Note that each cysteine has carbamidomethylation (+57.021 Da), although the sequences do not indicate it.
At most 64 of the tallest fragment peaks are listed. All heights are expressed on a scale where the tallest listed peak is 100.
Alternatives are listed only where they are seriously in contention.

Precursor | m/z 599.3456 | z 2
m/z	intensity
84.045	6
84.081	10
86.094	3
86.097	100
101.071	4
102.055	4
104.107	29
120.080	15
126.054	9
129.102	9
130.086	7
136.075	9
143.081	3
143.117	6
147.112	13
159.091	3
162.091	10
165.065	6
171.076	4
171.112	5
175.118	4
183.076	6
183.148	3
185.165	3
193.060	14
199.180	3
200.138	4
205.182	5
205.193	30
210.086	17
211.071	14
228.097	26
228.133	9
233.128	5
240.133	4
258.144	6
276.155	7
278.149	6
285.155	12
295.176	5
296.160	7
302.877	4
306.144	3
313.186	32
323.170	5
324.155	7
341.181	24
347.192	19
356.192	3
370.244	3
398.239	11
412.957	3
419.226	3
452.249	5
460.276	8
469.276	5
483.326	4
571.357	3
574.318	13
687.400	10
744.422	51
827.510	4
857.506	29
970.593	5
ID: [Acetyl]-QGLLGINIAEK (confidence 80%) / something unlisted (confidence 20%)
Fragment ions: 86.097 immonium L/I, 744.422 y7, 313.186 a3, 857.506 y8, 228.097 b2, 341.181 b3, 347.192 y3, 210.086 b2-18, 211.071 b2-17, 147.112 y1, 574.318 y5, 285.155 internal GIN, 398.239 internal LGIN, 84.081 immonium K-17, 687.400 y6, 129.102 y1-18, 228.133 internal IN, 460.276 y4, 324.155 b3-17, 276.155 y2, 130.086 y1-17, 143.117 internal GL-28, 258.144 y2-18, 84.045 immonium E-18, 323.170 b3-18, 171.112 internal GL, 970.593 y9, 171.076 b1, 101.071 immonium Q, 200.138 internal IN-28, 102.055 immonium E, 143.081 a1

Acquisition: Material from Mus musculus was analysed. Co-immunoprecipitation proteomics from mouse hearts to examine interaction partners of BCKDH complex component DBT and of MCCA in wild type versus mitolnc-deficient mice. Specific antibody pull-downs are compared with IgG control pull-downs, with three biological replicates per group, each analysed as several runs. Sample conditions: treatment: anti-MCCA antibody pull-down. Peptides were produced with trypsin as the protease. The mass spectrometer used was Q Exactive, with HCD as the fragmentation method.